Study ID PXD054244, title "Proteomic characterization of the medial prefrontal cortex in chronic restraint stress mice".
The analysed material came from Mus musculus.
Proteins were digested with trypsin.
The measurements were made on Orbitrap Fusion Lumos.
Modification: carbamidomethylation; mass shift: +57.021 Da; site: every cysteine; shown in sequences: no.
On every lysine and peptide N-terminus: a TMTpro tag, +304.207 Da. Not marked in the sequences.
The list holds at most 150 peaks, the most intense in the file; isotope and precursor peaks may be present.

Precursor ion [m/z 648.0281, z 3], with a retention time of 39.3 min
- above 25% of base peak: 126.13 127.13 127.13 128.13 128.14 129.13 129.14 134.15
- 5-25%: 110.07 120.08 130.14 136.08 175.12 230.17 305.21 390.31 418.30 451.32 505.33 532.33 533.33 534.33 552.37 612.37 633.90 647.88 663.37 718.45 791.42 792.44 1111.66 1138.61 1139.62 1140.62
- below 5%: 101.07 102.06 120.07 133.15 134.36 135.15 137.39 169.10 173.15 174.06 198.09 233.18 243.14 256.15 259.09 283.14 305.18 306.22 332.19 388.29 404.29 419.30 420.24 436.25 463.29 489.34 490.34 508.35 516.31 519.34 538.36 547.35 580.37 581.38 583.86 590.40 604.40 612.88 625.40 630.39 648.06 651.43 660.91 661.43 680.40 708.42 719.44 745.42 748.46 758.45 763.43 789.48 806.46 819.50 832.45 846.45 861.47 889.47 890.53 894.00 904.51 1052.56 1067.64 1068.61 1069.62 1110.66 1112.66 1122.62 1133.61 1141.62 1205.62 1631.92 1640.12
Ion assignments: y1 (451.32), y2 (552.37), y3 (651.43), b2 (463.29), b3 (534.33), b4 (663.37), b5 (791.42), b6 (904.51), b3-H2O (516.31), a5 (763.43), immonium Q (101.07), immonium E (102.06), tag ion (305.21), tag reporter (126.13), tag reporter (127.13), tag reporter (127.13), tag reporter (128.13), tag reporter (128.14), tag reporter (129.13), tag reporter (129.14), tag reporter (130.14), tag reporter (133.15), tag reporter (134.15), tag reporter (135.15), tag ion isotope (306.22)
Candidate: ASAEQIEEEVTK
Reliability: 99%
Monoisotopic mass: 1941.0552 Da | Precursor mass error: +3.7 ppm | Backbone bonds with an ion: 8 of 11 | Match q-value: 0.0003 | Protein match: Histidine--tRNA ligase, cytoplasmic (Hars1, Q61035) | Residues: 26-37 | Protein's organism: Mus musculus | Measured neutral mass: 1941.062 Da | Order not fixed by the main ion series: A1-S2